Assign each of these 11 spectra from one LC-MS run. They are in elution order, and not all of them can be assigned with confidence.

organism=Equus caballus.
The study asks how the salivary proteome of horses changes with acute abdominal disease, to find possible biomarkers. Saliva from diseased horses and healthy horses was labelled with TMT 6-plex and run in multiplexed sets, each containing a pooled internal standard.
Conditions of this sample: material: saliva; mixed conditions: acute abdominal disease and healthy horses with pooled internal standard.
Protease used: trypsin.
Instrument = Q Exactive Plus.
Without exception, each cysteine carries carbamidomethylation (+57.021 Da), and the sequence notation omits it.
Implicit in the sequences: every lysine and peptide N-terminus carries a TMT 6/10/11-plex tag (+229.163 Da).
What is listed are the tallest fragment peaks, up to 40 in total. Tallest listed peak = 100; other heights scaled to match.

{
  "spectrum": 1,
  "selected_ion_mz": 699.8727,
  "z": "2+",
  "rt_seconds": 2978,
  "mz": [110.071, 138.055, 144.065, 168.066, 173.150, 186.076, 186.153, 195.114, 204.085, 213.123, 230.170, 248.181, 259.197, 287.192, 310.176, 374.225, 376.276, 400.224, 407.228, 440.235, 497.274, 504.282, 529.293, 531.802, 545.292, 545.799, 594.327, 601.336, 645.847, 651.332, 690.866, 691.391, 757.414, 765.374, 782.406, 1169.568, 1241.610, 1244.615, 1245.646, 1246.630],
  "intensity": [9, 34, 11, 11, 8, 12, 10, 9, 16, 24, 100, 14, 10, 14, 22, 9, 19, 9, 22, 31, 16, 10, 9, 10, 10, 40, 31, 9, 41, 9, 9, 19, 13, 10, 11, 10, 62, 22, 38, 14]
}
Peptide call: GSGGGYGGGSGK (fairly high, 90%)
Theoretical neutral mass: 1397.7305 Da
From protein: Keratin, type I cytoskeletal 9 (KRT9, P35527)
Specificity: one end was not made by the enzyme
Order not fixed by the main ion series: G8-G11
Fragment ions:
m/z 230.170: whole tag
m/z 259.197: a1
m/z 287.192: b1
m/z 374.225: b2
m/z 376.276: y1
m/z 545.292: b5
m/z 690.866: prec-H2O++
m/z 691.391: y6
m/z 765.374: b7

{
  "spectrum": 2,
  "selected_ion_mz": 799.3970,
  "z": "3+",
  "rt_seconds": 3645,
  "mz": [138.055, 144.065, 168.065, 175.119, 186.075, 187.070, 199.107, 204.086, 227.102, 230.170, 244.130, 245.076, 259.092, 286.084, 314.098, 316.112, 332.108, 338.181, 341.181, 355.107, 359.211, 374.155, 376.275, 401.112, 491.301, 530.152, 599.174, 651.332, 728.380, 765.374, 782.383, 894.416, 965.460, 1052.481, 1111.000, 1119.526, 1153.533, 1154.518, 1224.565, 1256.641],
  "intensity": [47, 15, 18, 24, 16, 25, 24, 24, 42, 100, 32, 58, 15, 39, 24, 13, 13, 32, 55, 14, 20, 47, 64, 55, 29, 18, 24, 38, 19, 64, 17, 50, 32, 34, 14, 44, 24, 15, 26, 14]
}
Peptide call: GNEEGSEEKGPEVQEYR at M+1 (low, 45%)
Fragment ions:
m/z 175.119: y1
m/z 230.170: whole tag
m/z 338.181: y2

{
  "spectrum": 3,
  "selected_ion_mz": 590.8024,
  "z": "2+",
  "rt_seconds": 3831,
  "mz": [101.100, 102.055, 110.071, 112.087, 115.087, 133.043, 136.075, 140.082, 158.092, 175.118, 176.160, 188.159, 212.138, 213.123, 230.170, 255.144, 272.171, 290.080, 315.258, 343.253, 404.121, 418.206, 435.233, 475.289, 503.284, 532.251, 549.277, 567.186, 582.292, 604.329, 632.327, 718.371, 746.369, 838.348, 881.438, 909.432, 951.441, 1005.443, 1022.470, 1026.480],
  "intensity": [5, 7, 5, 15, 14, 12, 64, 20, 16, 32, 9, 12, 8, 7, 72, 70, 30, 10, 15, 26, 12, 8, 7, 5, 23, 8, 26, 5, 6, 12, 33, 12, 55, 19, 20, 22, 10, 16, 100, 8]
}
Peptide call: LCENYPR (high, 99%)
Theoretical neutral mass: 1179.5909 Da
From protein: Prolactin-inducible protein homolog (PIP, F6V6R7)
Specificity: one end was not made by the enzyme
Order not fixed by the main ion series: none
Fragment ions:
m/z 102.055: immonium E
m/z 112.087: immonium R-NH3
m/z 133.043: immonium C(cam)
m/z 136.075: immonium Y
m/z 158.092: y1-NH3
m/z 175.118: y1
m/z 230.170: whole tag
m/z 255.144: y2-NH3
m/z 272.171: y2
m/z 290.080: internal CE
m/z 315.258: a1
m/z 343.253: b1
m/z 404.121: internal CEN
m/z 418.206: y3-NH3
m/z 435.233: y3
m/z 475.289: a2
m/z 503.284: b2
m/z 532.251: y4-NH3
m/z 549.277: y4
m/z 567.186: internal CENY
m/z 582.292: prec-NH3++
m/z 604.329: a3
m/z 632.327: b3
m/z 718.371: a4
m/z 746.369: b4
m/z 838.348: y6
m/z 881.438: a5
m/z 909.432: b5

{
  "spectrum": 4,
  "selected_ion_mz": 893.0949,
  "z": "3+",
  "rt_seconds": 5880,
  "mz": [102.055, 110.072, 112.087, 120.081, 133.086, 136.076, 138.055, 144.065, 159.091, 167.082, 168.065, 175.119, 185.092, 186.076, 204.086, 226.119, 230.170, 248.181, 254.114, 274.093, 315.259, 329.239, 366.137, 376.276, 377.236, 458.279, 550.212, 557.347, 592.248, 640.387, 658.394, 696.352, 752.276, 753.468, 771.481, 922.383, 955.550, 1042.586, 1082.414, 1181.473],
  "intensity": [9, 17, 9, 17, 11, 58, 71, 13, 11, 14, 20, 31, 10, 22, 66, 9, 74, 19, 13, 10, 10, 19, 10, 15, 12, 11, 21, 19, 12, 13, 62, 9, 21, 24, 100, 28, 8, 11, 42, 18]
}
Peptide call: VEVTLP[+15.9949]SSYDSAVCGLCGNMDR at M+2 (medium, 80%)
Fragment ions:
m/z 102.055: immonium E
m/z 112.087: immonium R-NH3
m/z 136.076: immonium Y
m/z 175.119: y1
m/z 230.170: whole tag
m/z 329.239: b1
m/z 458.279: b2
m/z 557.347: b3
m/z 592.248: y5
m/z 640.387: b4-H2O
m/z 658.394: b4
m/z 752.276: y6
m/z 753.468: b5-H2O
m/z 771.481: b5
m/z 922.383: y8
m/z 1082.414: y9
m/z 1181.473: y10

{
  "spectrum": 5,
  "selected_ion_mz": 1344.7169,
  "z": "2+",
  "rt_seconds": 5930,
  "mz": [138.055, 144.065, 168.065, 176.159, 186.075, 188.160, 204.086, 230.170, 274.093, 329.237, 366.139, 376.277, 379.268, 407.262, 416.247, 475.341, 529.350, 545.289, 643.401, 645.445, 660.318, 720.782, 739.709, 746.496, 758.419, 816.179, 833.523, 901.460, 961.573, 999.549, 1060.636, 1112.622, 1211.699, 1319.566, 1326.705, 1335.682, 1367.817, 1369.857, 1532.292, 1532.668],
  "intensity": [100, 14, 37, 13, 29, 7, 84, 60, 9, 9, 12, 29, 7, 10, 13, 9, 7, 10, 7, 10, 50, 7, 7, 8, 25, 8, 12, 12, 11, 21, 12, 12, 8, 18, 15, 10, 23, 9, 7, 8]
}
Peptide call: WEDIQNSGCPPLVQSTGLVK at M+2 (high, 98%)
Theoretical neutral mass: 2685.4202 Da
From protein: Polymeric immunoglobulin receptor (PIGR, A0A9L0T780)
Order not fixed by the main ion series: I4-Q5, N6-C9, P10-L12, G17-L18
Fragment ions:
m/z 230.170: whole tag
m/z 376.277: y1
m/z 407.262: internal PPLV
m/z 416.247: b1
m/z 475.341: y2
m/z 545.289: b2
m/z 645.445: y4
m/z 660.318: b3
m/z 746.496: y5
m/z 833.523: y6
m/z 901.460: b5
m/z 961.573: y7
m/z 1060.636: y8
m/z 1319.566: b9
m/z 1367.817: y11

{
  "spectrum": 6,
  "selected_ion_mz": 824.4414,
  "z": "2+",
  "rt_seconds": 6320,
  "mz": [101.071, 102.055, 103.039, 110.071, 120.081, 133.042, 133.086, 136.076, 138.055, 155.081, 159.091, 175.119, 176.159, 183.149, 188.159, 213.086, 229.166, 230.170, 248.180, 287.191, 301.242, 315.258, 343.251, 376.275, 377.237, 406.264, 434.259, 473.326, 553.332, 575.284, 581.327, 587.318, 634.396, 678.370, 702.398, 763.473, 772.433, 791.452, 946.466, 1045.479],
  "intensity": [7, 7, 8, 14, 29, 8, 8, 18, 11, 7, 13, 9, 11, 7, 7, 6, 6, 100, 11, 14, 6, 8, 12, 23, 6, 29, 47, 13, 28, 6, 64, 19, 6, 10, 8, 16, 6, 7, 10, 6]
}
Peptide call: LEDIMDYYK (low, 45%)
Fragment ions:
m/z 102.055: immonium E
m/z 136.076: immonium Y
m/z 230.170: whole tag
m/z 315.258: a1
m/z 343.251: b1
m/z 376.275: y1
m/z 587.318: b3
m/z 702.398: y3
m/z 946.466: b6

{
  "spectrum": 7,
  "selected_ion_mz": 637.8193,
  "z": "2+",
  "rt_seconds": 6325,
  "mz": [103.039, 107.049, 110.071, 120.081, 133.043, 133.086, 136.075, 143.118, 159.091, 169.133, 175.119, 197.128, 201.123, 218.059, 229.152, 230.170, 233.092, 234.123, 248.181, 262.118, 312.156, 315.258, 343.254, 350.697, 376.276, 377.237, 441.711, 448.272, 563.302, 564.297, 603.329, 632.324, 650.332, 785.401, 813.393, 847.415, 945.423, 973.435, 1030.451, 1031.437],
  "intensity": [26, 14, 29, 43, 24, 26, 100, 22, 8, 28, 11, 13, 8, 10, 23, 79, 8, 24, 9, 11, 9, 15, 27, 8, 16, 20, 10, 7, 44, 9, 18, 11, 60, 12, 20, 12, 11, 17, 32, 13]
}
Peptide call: FADSYCGIL (high, 99%)
Theoretical neutral mass: 1273.6216 Da
From protein: VWFD domain-containing protein (F6WJD5)
Specificity: one end was not made by the enzyme
Order not fixed by the main ion series: none
Fragment ions:
m/z 120.081: immonium F
m/z 133.043: immonium C(cam)
m/z 136.075: immonium Y
m/z 230.170: whole tag
m/z 377.237: b1
m/z 448.272: b2
m/z 563.302: b3
m/z 632.324: b4-H2O
m/z 650.332: b4
m/z 785.401: a5
m/z 813.393: b5
m/z 973.435: b6
m/z 1030.451: b7

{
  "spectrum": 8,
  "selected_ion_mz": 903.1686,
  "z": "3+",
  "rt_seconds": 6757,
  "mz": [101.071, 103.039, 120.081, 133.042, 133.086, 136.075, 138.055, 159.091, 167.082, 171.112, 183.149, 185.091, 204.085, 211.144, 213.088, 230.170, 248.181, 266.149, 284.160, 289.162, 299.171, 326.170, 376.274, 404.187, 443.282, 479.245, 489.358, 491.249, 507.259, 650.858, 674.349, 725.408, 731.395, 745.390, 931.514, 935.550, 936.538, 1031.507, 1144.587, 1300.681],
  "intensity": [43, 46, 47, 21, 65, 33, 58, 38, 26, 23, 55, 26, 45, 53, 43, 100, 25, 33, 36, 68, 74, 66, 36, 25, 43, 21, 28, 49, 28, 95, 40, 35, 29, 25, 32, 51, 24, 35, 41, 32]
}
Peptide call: NVPNAPIPDLFPPCQITDLK (fairly high, 85%)
Theoretical neutral mass: 2706.4821 Da
Specificity: one end was not made by the enzyme
Order not fixed by the main ion series: N1-V2, P3-A5, P6-I7, P8-F11, P12-D18
Fragment ions:
m/z 101.071: immonium Q
m/z 120.081: immonium F
m/z 133.042: immonium C(cam)
m/z 230.170: whole tag
m/z 376.274: y1
m/z 443.282: b2
m/z 489.358: y2
m/z 650.858: y9++
m/z 725.408: b5
m/z 935.550: b7

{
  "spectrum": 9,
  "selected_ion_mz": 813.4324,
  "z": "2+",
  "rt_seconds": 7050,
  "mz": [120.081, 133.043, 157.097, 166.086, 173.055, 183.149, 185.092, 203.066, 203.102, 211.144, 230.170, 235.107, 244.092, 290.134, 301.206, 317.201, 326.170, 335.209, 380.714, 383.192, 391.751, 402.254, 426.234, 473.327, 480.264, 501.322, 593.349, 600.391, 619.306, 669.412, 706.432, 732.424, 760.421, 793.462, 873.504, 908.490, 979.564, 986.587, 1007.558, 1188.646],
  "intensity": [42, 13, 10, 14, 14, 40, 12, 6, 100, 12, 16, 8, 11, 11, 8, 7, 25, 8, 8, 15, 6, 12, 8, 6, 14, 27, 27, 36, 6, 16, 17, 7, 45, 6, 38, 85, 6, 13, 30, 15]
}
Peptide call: SYLLSDVPIDGAF (high, 99%)
Theoretical neutral mass: 1624.8551 Da
From protein: Prolactin-inducible protein homolog (PIP, F6V6R7)
Specificity: one end was not made by the enzyme
Order not fixed by the main ion series: P8-A12
Fragment ions:
m/z 120.081: immonium F
m/z 166.086: y1
m/z 230.170: whole tag
m/z 244.092: internal DGA
m/z 317.201: b1
m/z 326.170: internal PID
m/z 383.192: internal PIDG
m/z 480.264: b2
m/z 593.349: b3
m/z 619.306: y6
m/z 706.432: b4
m/z 793.462: b5
m/z 908.490: b6
m/z 979.564: a7
m/z 1007.558: b7

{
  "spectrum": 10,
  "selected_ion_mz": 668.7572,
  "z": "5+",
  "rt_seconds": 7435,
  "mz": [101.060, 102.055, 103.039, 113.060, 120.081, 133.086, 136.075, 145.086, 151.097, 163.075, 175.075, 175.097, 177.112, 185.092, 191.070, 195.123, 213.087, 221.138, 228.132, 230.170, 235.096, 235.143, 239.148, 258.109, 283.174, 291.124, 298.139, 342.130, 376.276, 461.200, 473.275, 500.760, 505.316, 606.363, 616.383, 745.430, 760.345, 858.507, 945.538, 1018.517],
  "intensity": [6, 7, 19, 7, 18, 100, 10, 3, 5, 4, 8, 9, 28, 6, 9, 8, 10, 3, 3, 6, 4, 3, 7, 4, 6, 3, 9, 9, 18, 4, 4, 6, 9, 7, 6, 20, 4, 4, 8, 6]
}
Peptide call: TITAELSPAEYVEAVQEFIPDEATEK at M+1 (fairly high, 90%)
Theoretical neutral mass: 3337.7223 Da
From protein: Secretoglobin family 2A member 2 (F6RVI6)
Order not fixed by the main ion series: T1-A4, P8-I19, P20-A23
Fragment ions:
m/z 102.055: immonium E
m/z 120.081: immonium F
m/z 136.075: immonium Y
m/z 230.170: whole tag
m/z 298.139: internal PAE
m/z 342.130: internal PDE
m/z 376.276: y1
m/z 461.200: internal PAEY
m/z 500.760: y7-H2O++
m/z 505.316: y2
m/z 606.363: y3
m/z 616.383: b4
m/z 745.430: b5
m/z 858.507: b6
m/z 945.538: b7
m/z 1018.517: y7

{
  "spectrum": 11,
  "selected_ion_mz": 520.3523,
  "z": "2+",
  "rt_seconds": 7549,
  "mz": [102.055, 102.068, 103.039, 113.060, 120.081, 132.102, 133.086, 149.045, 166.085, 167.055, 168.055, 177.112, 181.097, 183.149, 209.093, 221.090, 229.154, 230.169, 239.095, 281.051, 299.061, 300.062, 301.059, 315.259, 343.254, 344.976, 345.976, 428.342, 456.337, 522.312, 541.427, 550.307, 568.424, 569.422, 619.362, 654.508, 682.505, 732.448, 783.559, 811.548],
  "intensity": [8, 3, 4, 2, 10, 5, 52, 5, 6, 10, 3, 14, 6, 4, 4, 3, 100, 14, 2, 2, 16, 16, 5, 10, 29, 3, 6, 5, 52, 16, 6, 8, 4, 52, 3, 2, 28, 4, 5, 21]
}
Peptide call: LLILEPL (high, 98%)
Theoretical neutral mass: 1038.6892 Da
Specificity: one end was not made by the enzyme
Order not fixed by the main ion series: none
Fragment ions:
m/z 102.055: immonium E
m/z 132.102: y1
m/z 229.154: y2
m/z 230.169: whole tag
m/z 315.259: a1
m/z 343.254: b1
m/z 428.342: a2
m/z 456.337: b2
m/z 541.427: a3
m/z 569.422: b3
m/z 654.508: a4
m/z 682.505: b4
m/z 811.548: b5